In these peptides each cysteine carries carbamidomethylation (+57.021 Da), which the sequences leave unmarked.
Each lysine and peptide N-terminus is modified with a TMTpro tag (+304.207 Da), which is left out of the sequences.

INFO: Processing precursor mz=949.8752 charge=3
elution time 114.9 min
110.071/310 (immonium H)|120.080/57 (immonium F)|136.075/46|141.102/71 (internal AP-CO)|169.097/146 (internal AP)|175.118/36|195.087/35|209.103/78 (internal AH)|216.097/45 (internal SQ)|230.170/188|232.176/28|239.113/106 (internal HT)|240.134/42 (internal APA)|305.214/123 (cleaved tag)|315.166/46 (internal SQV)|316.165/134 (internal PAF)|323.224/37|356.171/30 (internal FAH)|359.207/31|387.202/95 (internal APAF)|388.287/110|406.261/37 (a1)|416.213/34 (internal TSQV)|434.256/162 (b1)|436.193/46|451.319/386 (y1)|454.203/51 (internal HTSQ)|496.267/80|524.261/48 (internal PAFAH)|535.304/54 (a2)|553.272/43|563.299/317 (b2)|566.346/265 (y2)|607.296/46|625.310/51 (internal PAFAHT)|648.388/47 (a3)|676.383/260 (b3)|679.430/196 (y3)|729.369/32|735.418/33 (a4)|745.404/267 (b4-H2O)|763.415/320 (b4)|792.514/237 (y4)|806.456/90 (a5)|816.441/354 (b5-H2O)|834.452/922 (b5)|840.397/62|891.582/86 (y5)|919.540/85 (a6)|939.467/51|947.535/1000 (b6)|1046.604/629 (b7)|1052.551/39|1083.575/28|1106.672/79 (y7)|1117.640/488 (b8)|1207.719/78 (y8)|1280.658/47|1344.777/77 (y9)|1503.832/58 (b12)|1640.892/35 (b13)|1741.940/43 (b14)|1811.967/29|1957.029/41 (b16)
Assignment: EELSALVAPAFAHTSQVLIDK (very strong, 99%)
Modifications: only the fixed ones
Intensity explained: 89%
Backbone bonds with an ion: 16 of 20
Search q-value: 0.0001
From protein: Multifunctional protein CAD (Cad, B2RQC6)
Species: Mus musculus
Neutral mass: 2846.604 Da

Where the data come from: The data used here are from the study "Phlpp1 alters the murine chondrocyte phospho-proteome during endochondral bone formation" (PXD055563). This one is from Mus musculus. Sample details: material: chondrocytes; extract: total protein (unenriched); fraction: 12. Proteolysis was carried out with trypsin. Instrument | Orbitrap Fusion Lumos.